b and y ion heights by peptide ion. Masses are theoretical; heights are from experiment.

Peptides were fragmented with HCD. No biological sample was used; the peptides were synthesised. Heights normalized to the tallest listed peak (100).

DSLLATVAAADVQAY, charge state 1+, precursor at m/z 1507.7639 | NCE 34
182.081 16 y1
316.150 100 b3
381.177 15 y3
429.234 92 b4
480.245 19 y4
500.271 69 b5
601.319 42 b6
700.388 18 b7
771.425 31 b8
842.462 23 b9
913.499 11 b10

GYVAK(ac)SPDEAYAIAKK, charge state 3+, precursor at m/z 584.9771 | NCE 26
147.113 1 y1
221.092 32 b2
275.208 1 y2
320.160 17 b3
346.245 4 y3
347.218 1 y6++
391.198 4 b4
459.329 3 y4
530.366 4 y5
553.298 13 y10++
561.303 4 b5
596.814 47 y11++
681.867 45 y12++
693.429 5 y6
717.385 100 y13++
764.466 3 y7
766.920 56 y14++
893.509 3 y8
1008.536 2 y9
1105.589 22 y10
1192.621 18 y11

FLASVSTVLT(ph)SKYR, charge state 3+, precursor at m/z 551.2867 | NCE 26
175.119 5 y1
261.160 37 b2
277.158 2 y4++
332.197 7 b3
338.182 4 y2
524.265 3 y8++
553.309 5 y4
567.781 18 y9++
617.316 9 y10++
660.832 34 y11++
696.350 100 y12++
734.323 4 y5
752.892 10 y13++
847.407 6 y6
946.476 4 y7
1047.523 3 y8
1134.555 7 y9

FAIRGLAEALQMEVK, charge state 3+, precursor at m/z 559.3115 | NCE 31
147.113 26 y1
219.113 19 b2
246.181 31 y2
317.665 6 y5++
329.705 4 b6++
365.224 7 b7++
374.207 12 y6++
375.224 14 y3
429.745 23 b8++
465.264 16 b9++
488.298 6 b4
506.264 64 y4
521.806 4 b10++
545.319 2 b5
585.835 3 b11++
634.323 95 y5
658.404 31 b6
672.869 3 y12++
747.407 70 y6
764.929 40 y14++
818.444 55 y7
858.483 92 b8
929.520 100 b9
947.487 19 y8
1018.524 5 y9
1042.604 18 b10
1170.663 5 b11

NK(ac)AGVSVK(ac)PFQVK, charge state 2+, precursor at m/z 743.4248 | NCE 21
147.113 5 y1
246.181 7 y2
285.156 100 b2
356.193 41 b3
374.240 5 y3
413.214 18 b4
512.283 42 b5
599.315 8 b6
601.351 2 y11++
618.361 70 y5
670.372 4 b12++
686.403 11 y12++
698.383 9 b7
788.466 42 y6
868.489 32 b8
887.535 23 y7
974.567 93 y8
1073.635 15 y9
1130.657 78 y10
1201.694 96 y11
1240.668 6 b11
1339.737 5 b12

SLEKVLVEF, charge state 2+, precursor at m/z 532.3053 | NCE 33
166.086 100 y1
201.123 26 b2
295.129 6 y2
330.166 7 b3
335.710 2 b6++
394.197 1 y3
458.261 10 b4
557.329 34 b5
670.413 46 b6
734.445 4 y6
769.482 24 b7
863.487 13 y7
898.524 9 b8

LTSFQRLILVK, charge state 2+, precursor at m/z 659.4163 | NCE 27
147.113 74 y1
215.139 18 b2
246.181 62 y2
359.265 40 y3
367.203 2 b6++
423.745 17 b7++
472.349 8 y4
480.287 35 b8++
508.834 5 y8++
536.829 27 b9++
552.350 31 y9++
585.433 3 y5
586.364 6 b10++
602.874 36 y10++
733.399 9 b6
741.535 7 y6
846.483 22 b7
869.593 6 y7
959.567 66 b8
1016.661 7 y8
1072.651 100 b9
1103.693 26 y9
1171.720 76 b10
1204.741 6 y10

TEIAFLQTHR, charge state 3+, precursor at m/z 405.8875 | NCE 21
175.119 4 y1
231.098 48 b2
271.146 1 y4++
312.178 4 y2
327.688 7 y5++
344.182 4 b3
401.222 29 y6++
413.226 16 y3
415.219 3 b4
436.741 51 y7++
493.283 100 y8++
541.284 20 y4
557.804 15 y9++
562.287 4 b5
654.368 14 y5
801.437 12 y6
872.474 6 y7

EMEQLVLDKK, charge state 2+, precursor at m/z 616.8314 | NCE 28
147.113 29 y1
261.090 30 b2
275.208 100 y2
390.133 12 b3
390.235 35 y3
422.269 10 y7++
486.790 29 y8++
503.319 73 y4
518.192 14 b4
552.310 37 y9++
602.387 82 y5
631.276 22 b5
715.471 66 y6
730.344 15 b6
843.530 45 y7
958.455 8 b8
972.572 76 y8
1086.550 4 b9
1103.613 4 y9

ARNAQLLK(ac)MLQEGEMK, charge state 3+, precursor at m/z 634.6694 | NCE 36
147.113 43 y1
271.146 19 b5++
278.153 49 y2
342.188 6 b3
413.226 11 b4
464.217 52 y4
541.284 95 b5
568.278 7 y9++
593.260 54 y5
654.368 100 b6
655.374 9 b11++
721.319 39 y6
767.452 65 b7
834.403 82 y7
937.558 67 b8
965.443 80 y8
1068.598 24 b9
1135.549 50 y9
1248.633 10 y10